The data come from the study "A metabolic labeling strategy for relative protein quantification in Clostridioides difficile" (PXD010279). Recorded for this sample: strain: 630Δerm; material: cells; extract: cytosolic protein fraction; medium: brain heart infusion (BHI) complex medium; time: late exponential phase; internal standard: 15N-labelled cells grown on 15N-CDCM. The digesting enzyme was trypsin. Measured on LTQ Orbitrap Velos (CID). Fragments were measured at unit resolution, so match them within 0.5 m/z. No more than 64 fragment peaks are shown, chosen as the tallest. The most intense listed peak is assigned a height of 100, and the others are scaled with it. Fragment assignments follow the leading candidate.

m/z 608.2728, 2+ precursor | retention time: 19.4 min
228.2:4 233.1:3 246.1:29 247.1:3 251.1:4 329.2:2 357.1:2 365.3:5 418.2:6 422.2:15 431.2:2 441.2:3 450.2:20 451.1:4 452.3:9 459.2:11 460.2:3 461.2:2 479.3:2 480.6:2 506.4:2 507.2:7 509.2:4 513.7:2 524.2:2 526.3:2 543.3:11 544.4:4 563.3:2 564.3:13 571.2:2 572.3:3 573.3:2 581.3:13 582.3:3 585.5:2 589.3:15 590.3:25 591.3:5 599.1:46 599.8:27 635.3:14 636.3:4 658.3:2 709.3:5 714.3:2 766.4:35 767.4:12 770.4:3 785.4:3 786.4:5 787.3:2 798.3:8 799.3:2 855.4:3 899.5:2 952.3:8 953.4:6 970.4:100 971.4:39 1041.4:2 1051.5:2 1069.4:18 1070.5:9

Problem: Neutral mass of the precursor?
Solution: It comes to 1214.531 Da, via (m/z − 1.00728) × 2.

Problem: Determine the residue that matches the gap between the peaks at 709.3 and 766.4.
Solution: Between the peaks lies a gap of 57.1, matching glycine (G), for which the residue mass is 57.0.

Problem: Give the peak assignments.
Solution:
m/z 246.1: y2
m/z 418.2: y4
m/z 581.3: y5
m/z 709.3: y6
m/z 766.4: y7
m/z 452.3: y8^2
m/z 509.2: y10^2
m/z 450.2: b5
m/z 507.2: b6
m/z 635.3: b7
m/z 798.3: b8
m/z 855.4: b9
m/z 970.4: b10
m/z 1069.4: b11
m/z 563.3: y5-H2O
m/z 564.3: y5-NH3
m/z 952.3: b10-H2O
m/z 1051.5: b11-H2O
m/z 422.2: a5
m/z 1041.4: a11
m/z 599.1: prec-H2O^2
m/z 451.1: b5+i
m/z 582.3: y5+i
m/z 636.3: b7+i
m/z 767.4: y7+i
m/z 799.3: b8+i
m/z 971.4: b10+i
m/z 1070.5: b11+i

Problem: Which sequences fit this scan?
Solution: (pyro)-QSGGHGQYGDVK
Assignment confidence: 0.99

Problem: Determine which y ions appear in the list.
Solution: y2, y4, y5, y6, y7, y8 and y10.

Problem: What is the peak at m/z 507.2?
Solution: At m/z 507.2: b6, corresponding to the first 6 residues (QSGGHG), charge 1+.

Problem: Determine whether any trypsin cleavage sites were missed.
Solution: Missed sites: 0.